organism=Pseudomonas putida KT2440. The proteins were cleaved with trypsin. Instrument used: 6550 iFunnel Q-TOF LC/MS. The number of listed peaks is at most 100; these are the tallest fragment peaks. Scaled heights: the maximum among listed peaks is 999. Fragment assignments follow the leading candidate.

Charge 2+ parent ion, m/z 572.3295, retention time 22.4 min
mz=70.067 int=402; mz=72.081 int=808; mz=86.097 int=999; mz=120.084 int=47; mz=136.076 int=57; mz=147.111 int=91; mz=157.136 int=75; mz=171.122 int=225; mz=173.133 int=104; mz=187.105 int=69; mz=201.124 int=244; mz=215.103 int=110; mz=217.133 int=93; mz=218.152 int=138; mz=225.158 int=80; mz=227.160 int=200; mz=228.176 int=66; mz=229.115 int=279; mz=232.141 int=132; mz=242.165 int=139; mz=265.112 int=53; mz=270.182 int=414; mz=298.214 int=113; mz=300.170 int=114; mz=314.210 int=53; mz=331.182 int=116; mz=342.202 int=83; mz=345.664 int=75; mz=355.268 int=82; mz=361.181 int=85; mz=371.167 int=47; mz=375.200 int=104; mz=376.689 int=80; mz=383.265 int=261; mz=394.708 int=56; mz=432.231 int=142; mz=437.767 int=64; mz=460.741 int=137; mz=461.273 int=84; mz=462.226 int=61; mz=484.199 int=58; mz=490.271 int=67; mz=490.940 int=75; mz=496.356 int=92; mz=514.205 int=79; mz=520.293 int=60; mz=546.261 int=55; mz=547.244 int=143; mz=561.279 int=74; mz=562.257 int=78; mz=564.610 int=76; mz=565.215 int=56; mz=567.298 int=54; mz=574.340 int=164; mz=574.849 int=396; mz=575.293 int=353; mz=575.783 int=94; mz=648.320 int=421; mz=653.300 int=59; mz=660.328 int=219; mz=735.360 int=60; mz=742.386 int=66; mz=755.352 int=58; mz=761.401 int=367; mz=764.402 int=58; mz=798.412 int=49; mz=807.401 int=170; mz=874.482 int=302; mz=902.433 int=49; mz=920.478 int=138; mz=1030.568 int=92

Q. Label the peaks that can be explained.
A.
Imm-V	72.08
Imm-L/I	86.10
y1	147.11
y2-17	201.12
y2	218.15
b3	270.18
y3-17	314.21
a4	355.27
b4	383.27
b5	496.36
y5	561.28
y6	648.32
y7	761.40
y8	874.48
y10	1030.57

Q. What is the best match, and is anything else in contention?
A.
1. IGVLLSDDLAK (0.99)

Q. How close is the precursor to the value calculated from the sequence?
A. Against the calculated m/z of 572.3346, the error is -8.9 ppm.